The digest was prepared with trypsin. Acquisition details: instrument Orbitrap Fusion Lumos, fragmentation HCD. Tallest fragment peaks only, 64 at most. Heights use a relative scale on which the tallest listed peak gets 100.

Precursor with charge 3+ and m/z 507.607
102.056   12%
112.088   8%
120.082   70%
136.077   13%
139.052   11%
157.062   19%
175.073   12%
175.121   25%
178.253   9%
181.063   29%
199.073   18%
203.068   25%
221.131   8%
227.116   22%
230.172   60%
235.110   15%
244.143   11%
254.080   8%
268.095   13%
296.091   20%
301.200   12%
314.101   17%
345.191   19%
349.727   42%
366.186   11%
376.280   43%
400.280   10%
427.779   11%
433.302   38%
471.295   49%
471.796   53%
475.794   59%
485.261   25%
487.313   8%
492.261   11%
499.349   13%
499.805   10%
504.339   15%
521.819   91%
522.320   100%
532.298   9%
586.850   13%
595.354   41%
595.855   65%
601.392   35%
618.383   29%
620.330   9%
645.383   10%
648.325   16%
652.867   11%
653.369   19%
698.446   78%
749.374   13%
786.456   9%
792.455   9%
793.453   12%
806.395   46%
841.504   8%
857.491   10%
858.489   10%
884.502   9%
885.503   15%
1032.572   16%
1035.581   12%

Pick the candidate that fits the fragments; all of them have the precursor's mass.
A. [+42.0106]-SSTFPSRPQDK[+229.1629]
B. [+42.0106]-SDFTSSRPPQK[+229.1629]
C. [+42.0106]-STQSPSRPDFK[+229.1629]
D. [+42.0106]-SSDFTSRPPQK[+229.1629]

(D)

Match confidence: near certain
Fragment annotation: y1 (376.280); y2 (504.339); y3 (601.392); y3 2+ (301.200); y4 (698.446); y4 2+ (349.727); y5 2+ (427.779); y6 2+ (471.295); y7 2+ (521.819); y8 2+ (595.354); y9 2+ (652.867); y2-NH3 (487.313); b2-H2O (199.073); b3-H2O (314.101); a1 (102.056); int. TSR (345.191); int. FTSR (492.261); immonium R-NH3 (112.088); immonium F (120.082); whole tag (230.172); y6 2+ M+1 (471.796); y7 2+ M+1 (522.320)